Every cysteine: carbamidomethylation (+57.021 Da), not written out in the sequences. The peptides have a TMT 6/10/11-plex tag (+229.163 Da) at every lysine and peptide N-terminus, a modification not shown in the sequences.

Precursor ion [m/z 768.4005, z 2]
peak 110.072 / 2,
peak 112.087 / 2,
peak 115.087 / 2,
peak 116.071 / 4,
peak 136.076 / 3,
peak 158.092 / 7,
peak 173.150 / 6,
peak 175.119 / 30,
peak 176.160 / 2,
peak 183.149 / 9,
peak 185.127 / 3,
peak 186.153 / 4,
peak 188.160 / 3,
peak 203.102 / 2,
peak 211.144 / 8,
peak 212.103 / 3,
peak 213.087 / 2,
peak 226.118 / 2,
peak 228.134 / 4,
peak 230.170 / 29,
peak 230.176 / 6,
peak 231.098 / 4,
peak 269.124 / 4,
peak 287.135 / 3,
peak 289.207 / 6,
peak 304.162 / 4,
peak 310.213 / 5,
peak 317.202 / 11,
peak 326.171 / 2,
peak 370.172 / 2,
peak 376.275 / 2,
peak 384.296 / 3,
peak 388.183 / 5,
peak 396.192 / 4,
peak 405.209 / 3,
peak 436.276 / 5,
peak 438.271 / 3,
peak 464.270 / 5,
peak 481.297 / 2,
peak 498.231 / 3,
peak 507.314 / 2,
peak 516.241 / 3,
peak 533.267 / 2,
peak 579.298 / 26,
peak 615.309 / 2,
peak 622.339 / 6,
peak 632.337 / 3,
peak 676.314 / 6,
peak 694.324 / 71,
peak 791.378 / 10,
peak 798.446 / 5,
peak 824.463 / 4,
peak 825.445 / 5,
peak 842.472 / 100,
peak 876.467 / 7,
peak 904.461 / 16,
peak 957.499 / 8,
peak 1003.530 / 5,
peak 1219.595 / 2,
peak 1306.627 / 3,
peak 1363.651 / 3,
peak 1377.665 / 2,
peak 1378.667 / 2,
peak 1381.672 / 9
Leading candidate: SFDDPIVQTER, 0.99
Cleavages seen: 10 of 10; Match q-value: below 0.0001; Protein match: Heat shock 70 kDa protein 4L (HSPA4L, O95757); Position in protein: 74-84; Protein's organism: Homo sapiens; Observed mass: 1534.786 Da; Residues the ladder does not order: none
Annotation: 112.087 [immonium R-NH3]; 158.092 [y1-NH3]; 175.119 [y1]; 183.149 [internal-PI-CO]; 203.102 [internal-TE-CO]; 211.144 [internal-PI]; 213.087 [internal-DP]; 228.134 [internal-VQ]; 230.170 [intact tag]; 231.098 [internal-TE]; 287.135 [y2-NH3]; 289.207 [a1]; 304.162 [y2]; 310.213 [internal-PIV]; 317.202 [b1]; 326.171 [internal-DPI]; 388.183 [y3-NH3]; 405.209 [y3]; 436.276 [a2]; 438.271 [internal-PIVQ]; 464.270 [b2]; 516.241 [y4-NH3]; 533.267 [y4]; 579.298 [b3]; 615.309 [y5-NH3]; 632.337 [y5]; 676.314 [b4-H2O]; 694.324 [b4]; 791.378 [b5]; 824.463 [y7-H2O]; 825.445 [y7-NH3]; 842.472 [y7]; 876.467 [a6]; 904.461 [b6]; 957.499 [y8]; 1003.530 [b7]; 1219.595 [y10]

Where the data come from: The analysed material came from Homo sapiens. Sample conditions: run type: fraction series; material: cells; fraction: 2. Cleaved with trypsin. Spectra were acquired by HCD fragmentation; the instrument was Q Exactive HF.